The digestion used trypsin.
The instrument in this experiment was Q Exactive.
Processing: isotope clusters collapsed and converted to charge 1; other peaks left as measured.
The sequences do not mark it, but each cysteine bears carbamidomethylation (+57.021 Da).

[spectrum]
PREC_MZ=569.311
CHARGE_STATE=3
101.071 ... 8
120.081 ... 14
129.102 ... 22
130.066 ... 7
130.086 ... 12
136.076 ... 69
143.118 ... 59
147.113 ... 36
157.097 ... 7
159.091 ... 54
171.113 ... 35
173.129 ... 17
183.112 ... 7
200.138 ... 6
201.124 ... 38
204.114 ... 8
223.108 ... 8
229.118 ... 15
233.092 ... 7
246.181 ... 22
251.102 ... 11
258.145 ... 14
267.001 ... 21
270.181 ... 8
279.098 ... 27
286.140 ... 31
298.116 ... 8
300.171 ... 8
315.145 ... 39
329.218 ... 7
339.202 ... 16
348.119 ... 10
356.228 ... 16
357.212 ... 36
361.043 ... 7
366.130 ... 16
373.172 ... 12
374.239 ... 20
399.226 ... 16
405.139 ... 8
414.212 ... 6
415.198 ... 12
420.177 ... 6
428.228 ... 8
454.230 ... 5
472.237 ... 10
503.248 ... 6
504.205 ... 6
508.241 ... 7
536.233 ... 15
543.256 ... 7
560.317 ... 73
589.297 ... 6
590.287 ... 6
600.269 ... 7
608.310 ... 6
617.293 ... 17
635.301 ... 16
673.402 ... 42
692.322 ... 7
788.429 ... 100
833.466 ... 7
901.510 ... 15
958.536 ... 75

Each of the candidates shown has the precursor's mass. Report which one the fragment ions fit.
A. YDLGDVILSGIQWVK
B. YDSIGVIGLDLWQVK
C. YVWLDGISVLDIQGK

The peptide is YDSIGVIGLDLWQVK (B). Matches among the b and y ions: 5 for A, 12 for B and 1 for C.

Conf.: 0.99
Fragment ions: 147.113 (y1), 246.181 (y2), 374.239 (y3), 560.317 (y4), 673.402 (y5), 788.429 (y6), 901.510 (y7), 958.536 (y8), 279.098 (b2), 366.130 (b3), 536.233 (b5), 635.301 (b6), 129.102 (y1-H2O), 130.086 (y1-NH3), 356.228 (y3-H2O), 357.212 (y3-NH3), 348.119 (b3-H2O), 617.293 (b6-H2O), 251.102 (a2), 508.241 (a5), 143.118 (int. IG-CO), 157.097 (int. GV), 171.113 (int. IG), 173.129 (int. SI-CO), 183.112 (int. SI-H2O), 201.124 (int. SI), 229.118 (int. LD), 258.145 (int. SIG), 270.181 (int. IGV), 286.140 (int. GLD), 300.171 (int. LW), 315.145 (int. WQ), 373.172 (int. DSIG), 399.226 (int. IGLD), 414.212 (int. WQV), 415.198 (int. DLW), 428.228 (int. LWQ), 543.256 (int. DLWQ), 101.071 (imm. Q), 136.076 (imm. Y), 159.091 (imm. W)